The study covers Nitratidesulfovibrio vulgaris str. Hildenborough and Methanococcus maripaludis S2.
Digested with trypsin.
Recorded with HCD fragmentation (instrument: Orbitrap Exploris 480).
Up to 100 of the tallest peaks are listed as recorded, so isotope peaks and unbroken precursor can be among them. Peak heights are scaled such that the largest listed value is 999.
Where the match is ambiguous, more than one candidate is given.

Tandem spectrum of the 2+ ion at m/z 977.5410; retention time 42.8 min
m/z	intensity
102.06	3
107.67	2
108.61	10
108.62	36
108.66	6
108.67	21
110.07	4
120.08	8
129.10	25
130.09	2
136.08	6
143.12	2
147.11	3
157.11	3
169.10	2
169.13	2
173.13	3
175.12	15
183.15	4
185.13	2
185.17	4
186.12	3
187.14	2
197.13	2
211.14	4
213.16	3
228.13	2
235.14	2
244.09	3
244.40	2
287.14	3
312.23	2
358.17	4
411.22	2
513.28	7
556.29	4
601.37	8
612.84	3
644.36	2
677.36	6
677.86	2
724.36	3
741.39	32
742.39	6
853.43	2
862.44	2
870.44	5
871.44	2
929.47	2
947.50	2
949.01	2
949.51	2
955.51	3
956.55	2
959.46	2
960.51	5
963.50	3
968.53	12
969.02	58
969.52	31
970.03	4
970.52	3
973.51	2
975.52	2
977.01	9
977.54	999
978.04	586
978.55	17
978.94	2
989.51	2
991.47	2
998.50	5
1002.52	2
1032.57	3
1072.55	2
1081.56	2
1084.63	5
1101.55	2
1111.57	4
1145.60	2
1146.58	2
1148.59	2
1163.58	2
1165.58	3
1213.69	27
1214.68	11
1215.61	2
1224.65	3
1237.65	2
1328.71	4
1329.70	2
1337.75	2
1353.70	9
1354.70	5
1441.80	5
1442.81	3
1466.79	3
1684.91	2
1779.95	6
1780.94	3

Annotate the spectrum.
175.12: y1 | 601.37: y5 | 1084.63: y9 | 1213.69: y10 | 1328.71: y11 | 1441.80: y12 | 1684.91: y14 | 513.28: b4 | 741.39: b6 | 870.44: b7 | 998.50: b8 | 1111.57: b9 | 556.29: b9 2+ | 1224.65: b10 | 612.84: b10 2+ | 1353.70: b11 | 677.36: b11 2+ | 1466.79: b12 | 1779.95: b15 | 157.11: y1-H2O | 287.14: y2-NH3 | 358.17: y3-NH3 | 724.36: b6-NH3 | 968.53: precursor-H2O 2+ | 969.02: precursor-NH3 2+ | 977.54: precursor 2+ | 185.13: int. IA | 228.13: int. IN | 244.09: int. NE | 102.06: E immonium | 677.86: b11 2+ M+1 | 742.39: b6 M+1 | 871.44: b7 M+1 | 969.52: precursor-NH3 2+ M+1 | 970.03: precursor-NH3 2+ M+2 | 978.04: precursor 2+ M+1 | 978.55: precursor 2+ M+2 | 1214.68: y10 M+1 | 1329.70: y11 M+1 | 1354.70: b11 M+1 | 1442.81: y12 M+1

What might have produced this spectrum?
1. RINEIDEQLIELIAER, 99%

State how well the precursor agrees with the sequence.
Theory gives m/z 977.5338; the error is then +7.3 ppm.